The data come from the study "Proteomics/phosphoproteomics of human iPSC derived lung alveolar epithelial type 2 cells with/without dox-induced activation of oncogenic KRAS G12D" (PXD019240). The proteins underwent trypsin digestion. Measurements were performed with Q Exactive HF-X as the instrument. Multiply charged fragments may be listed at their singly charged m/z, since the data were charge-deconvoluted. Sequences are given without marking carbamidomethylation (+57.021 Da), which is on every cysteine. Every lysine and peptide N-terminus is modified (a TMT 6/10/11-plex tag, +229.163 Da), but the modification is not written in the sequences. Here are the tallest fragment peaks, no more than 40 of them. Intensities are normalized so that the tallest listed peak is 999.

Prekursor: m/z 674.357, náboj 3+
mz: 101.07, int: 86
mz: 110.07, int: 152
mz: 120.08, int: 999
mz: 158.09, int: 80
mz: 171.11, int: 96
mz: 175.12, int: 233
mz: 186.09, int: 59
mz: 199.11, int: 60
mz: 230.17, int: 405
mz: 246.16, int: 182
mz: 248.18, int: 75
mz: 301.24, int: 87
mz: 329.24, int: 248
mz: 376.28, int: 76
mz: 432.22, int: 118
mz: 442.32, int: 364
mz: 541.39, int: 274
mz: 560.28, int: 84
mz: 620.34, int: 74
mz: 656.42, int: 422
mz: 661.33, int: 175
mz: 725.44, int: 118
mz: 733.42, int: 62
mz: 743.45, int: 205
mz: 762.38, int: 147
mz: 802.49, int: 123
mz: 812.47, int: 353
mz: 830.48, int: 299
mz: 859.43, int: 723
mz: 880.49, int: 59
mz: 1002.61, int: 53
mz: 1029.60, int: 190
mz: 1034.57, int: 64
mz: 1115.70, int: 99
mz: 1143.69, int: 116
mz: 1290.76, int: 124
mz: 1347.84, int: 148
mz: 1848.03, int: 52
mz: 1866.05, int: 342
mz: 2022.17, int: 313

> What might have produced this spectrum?
- VLVDSSFGQPTTQGEAR | 0.99

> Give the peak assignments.
120.08 immonium F; 859.43 y8; 656.42 b4; 230.17 tag ion; 442.32 b2; 812.47 b6-H2O; 830.48 b6; 541.39 b3; 329.24 b1; 175.12 y1; 743.45 b5; 246.16 y2; 661.33 y6; 762.38 y7; 802.49 a6; 725.44 b5-H2O; 432.22 y4; 171.11 PT-CO internal; 301.24 a1; 101.07 immonium Q; 560.28 y5; 158.09 y1-NH3; 1034.57 b8; 199.11 PT internal; 186.09 GQ internal

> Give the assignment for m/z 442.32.
Peak m/z 442.32 -> b2: the first 2 residues (VL), charge 1+.

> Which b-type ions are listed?
b1, b2, b3, b4, b5, b6 and b8.